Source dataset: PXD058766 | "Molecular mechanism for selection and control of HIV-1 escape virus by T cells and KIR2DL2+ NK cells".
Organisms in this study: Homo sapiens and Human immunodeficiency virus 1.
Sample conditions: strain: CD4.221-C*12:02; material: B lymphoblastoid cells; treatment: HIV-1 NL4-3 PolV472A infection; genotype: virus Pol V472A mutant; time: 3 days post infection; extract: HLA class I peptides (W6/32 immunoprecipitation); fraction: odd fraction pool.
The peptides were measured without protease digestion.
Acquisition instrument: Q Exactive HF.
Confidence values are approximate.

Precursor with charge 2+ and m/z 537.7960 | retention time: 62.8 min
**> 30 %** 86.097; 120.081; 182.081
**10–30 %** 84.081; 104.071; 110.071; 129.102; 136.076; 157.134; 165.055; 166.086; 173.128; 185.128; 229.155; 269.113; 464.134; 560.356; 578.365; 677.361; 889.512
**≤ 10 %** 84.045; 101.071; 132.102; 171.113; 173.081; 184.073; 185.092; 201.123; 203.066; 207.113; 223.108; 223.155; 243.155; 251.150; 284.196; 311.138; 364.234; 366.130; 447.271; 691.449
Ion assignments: imm L/I at 86.097, imm H at 110.071, imm Y at 136.076, y1 at 182.081, DS internal at 203.066, a2 at 223.155, b2 at 251.150, y2 at 269.113, b3 at 364.234, y3-H2O at 366.130, b4-H2O at 447.271, b5-H2O at 560.356, b5 at 578.365, b6 at 691.449
First choice: HIITLIDSY (99%)
Elemental formula: C50H79N11O15
Calculated mass: 1073.5757 Da
Precursor mass error: +1.6 ppm
Intensity explained: 46%
Cleavages seen: 6 of 8
Protein's organism: Homo sapiens
Neutral mass: 1073.577 Da
Residues the ladder does not order: H1-I2, T4-L5